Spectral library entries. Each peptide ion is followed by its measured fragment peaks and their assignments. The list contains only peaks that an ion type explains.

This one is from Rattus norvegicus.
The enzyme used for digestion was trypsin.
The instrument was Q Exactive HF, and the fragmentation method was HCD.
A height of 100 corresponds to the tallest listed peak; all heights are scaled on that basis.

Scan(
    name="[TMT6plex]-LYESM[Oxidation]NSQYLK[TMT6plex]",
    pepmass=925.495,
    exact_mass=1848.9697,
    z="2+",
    masses=[230.171,315.260,343.254,376.276,478.325,489.361,506.317,635.362,652.424,722.392,780.488,867.512,893.494,916.489,981.560,1064.597,1151.630,1215.630,1280.673,1297.623,1344.661,1361.620,1443.736,1474.708,1507.738],
    heights=[13,3,7,11,1,4,4,5,3,2,1,2,100,3,2,1,2,1,2,1,1,1,2,1,1],
    label=["cleaved tag","a1+","b1+","y1+","a2+","y2+","b2+","b3+","y3+","b4+","y4+","y5+","parent-CH4SO++","parent-H2O++","y6+","y7-CH4SO+","y8-CH4SO+","y8+","y9-CH4SO+","b9-CH4SO+","y9+","b9+","y10-CH4SO+","b10+","y10+"]
)
Estimated probability: 0.99

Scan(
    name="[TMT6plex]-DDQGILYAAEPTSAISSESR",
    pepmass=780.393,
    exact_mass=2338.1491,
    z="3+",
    masses=[136.076,175.119,230.170,262.151,565.257,645.305,678.342,730.391,749.383,758.390,871.474,937.462,1105.571,1163.562,1176.601,1305.641],
    heights=[97,35,13,14,19,32,12,10,14,80,100,14,12,16,12,27],
    label=["Y immonium","y1+","cleaved tag","y2+","y5+","b4+","y6+","a5+","y7+","b5+","b6+","y9+","b8+","y11+","b9+","b10+"]
)
Estimated probability: 0.99